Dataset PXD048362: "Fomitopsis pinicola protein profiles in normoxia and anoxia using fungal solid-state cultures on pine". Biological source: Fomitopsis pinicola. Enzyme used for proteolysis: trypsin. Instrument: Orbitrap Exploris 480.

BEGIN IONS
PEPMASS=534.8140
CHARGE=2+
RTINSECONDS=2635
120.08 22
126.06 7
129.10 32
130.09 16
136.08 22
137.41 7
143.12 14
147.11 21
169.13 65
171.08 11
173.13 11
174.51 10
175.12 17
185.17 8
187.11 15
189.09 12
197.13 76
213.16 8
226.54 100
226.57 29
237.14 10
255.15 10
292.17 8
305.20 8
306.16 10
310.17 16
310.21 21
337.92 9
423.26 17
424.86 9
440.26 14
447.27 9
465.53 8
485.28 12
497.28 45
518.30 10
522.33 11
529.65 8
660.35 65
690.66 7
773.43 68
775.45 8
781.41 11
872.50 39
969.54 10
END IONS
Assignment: VPVLYGPAPR
Estimated confidence: 99%
Mods: none | Matched intensity: 51% | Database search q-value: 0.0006 | Source protein: NAD-binding protein (FOMPIDRAFT_152547, S8DP35) | Location: 155-164 | Precursor neutral mass: 1067.613 Da | Residues whose order the peaks leave open: P7-P9
What each peak is:
136.08	immonium Y
169.13	a2
175.12	y1
185.17	internal VL-CO
197.13	b2
213.16	internal VL
255.15	y2-NH3
310.21	internal PVL
440.26	y4
485.28	y9++
497.28	y5
660.35	y6
773.43	y7
872.50	y8
969.54	y9